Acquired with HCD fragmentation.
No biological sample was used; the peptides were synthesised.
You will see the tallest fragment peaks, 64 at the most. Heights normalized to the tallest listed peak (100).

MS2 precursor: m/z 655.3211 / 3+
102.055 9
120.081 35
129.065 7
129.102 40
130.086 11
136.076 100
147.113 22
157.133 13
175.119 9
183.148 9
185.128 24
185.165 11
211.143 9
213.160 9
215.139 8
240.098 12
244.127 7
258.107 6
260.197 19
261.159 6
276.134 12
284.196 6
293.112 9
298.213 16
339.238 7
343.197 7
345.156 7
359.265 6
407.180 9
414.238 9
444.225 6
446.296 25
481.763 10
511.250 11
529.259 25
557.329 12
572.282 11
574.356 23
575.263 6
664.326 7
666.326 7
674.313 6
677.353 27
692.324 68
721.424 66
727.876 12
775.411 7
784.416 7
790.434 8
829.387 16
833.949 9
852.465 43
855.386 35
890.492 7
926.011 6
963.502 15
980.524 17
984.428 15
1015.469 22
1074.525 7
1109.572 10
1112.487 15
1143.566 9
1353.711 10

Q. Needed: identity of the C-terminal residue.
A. Lysine, written K.

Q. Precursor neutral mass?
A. The calculation (m/z − 1.00728) × 3 returns 1962.941 Da.

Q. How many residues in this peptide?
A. The peptide is 16 residues long.

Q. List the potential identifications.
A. KDVADYYEQMFQSVLK (very strong)

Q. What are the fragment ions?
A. 147.113 y(1); 260.197 y(2); 359.265 y(3); 446.296 y(4); 574.356 y(5); 721.424 y(6); 852.465 y(7); 980.524 y(8); 1109.572 y(9); 244.127 b(2); 343.197 b(3); 414.238 b(4); 529.259 b(5); 692.324 b(6); 855.386 b(7); 984.428 b(8); 1112.487 b(9); 129.102 y(1)-H2O; 130.086 y(1)-NH3; 215.139 y(4)-NH3(2+); 557.329 y(5)-NH3; 963.502 y(8)-NH3; 481.763 y(8)-H2O(2+); 511.250 b(5)-H2O; 674.313 b(6)-H2O; 664.326 a(6); 185.165 internal-VL-CO; 213.160 internal-VL; 240.098 internal-EQ-H2O; 258.107 internal-EQ; 276.134 internal-FQ; 293.112 internal-YE; 102.055 immonium E; 120.081 immonium F; 136.076 immonium Y